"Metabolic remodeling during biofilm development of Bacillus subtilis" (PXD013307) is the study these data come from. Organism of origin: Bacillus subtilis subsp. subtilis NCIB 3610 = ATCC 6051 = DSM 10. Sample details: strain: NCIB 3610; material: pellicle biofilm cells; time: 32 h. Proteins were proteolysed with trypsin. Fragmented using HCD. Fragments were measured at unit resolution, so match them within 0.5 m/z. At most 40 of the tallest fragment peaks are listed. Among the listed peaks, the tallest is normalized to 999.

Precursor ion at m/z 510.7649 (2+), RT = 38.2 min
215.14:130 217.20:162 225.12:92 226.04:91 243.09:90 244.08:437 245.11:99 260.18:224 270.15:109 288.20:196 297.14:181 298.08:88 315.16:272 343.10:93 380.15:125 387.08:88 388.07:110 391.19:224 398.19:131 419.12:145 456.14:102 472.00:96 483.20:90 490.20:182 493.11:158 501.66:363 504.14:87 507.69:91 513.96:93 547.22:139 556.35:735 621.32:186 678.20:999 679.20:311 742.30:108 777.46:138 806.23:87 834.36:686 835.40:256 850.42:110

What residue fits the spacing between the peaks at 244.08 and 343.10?
The residue mass of valine (V) is 99.07, which matches the gap of 99.02.

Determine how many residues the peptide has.
A total of 10 residues.

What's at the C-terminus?
K (lysine).

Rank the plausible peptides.
1. GEGVGMVMLK	confident

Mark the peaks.
678.20 is y6; 834.36 is y8; 244.08 is b3; 501.66 is parent-H2O++; 679.20 is y6 iso1; 315.16 is a4; 835.40 is y8 iso1; 260.18 is y2; 391.19 is y3; 621.32 is y5; 490.20 is y4; 777.46 is y7; 343.10 is b4; 243.09 is y2-NH3